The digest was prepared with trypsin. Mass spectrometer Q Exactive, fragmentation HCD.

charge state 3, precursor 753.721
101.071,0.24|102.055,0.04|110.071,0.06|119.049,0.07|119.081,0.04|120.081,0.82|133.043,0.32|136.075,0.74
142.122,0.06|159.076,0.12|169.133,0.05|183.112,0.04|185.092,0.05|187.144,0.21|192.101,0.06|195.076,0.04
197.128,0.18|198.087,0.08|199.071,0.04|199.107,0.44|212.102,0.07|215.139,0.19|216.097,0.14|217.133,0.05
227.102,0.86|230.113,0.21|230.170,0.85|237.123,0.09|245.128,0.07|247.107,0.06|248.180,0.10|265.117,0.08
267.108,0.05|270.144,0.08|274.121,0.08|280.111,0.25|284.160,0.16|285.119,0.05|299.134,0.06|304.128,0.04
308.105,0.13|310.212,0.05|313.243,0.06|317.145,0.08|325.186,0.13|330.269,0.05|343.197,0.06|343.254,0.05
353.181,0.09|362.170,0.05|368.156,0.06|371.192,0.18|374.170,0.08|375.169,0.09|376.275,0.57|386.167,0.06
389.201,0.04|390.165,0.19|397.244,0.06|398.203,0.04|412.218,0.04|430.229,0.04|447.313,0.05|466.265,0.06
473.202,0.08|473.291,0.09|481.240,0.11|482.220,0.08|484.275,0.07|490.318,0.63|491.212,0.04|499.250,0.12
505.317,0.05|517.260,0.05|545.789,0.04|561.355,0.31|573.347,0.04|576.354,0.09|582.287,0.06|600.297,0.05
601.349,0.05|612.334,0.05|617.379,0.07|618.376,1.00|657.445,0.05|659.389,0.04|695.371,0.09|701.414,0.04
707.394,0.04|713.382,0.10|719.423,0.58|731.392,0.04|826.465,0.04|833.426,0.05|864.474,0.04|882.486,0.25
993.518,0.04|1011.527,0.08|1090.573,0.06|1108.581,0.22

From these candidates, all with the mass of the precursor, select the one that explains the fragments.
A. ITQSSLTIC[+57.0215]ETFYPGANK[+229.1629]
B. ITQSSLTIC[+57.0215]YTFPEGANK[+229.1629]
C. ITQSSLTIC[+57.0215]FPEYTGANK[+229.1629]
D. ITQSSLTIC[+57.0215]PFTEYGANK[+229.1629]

C, peptide ITQSSLTIC[+57.0215]FPEYTGANK[+229.1629]. Matched b and y ions per candidate: 9 for A, 9 for B, 13 for C and 10 for D.

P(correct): 99%
Fragment annotation: 101.071 immonium Q, 102.055 immonium E, 120.081 immonium F, 133.043 immonium C(cam), 136.075 immonium Y, 159.076 internal-TG, 187.144 a2, 197.128 b2-18, 198.087 internal-QS-18, 199.107 internal-PE-28, 212.102 internal-TQ-18, 215.139 b2, 216.097 internal-QS, 217.133 internal-FP-28, 227.102 internal-PE, 230.113 internal-TQ, 230.170 whole tag, 237.123 internal-YT-28, 245.128 internal-FP, 247.107 internal-YT-18, 265.117 internal-YT, 274.121 internal-IC[+57.0215], 280.111 internal-C[+57.0215]F-28, 299.134 internal-TQS-18, 308.105 internal-C[+57.0215]F, 317.145 internal-TQS, 325.186 b3-18, 343.197 b3, 374.170 internal-FPE, 375.169 internal-TIC[+57.0215], 376.275 y1, 389.201 internal-SSLT, 390.165 internal-PEY, 412.218 b4-18, 430.229 b4, 473.291 y2-17, 490.318 y2, 491.212 internal-PEYT, 499.250 b5-18, 517.260 b5, 545.789 y8-18^2+, 561.355 y3, 601.349 y4-17, 612.334 b6-18, 618.376 y4, 701.414 y5-18, 713.382 b7-18, 719.423 y5, 731.392 b7, 826.465 b8-18, 864.474 y6-18, 882.486 y6, 993.518 y7-18, 1011.527 y7, 1090.573 y8-18, 1108.581 y8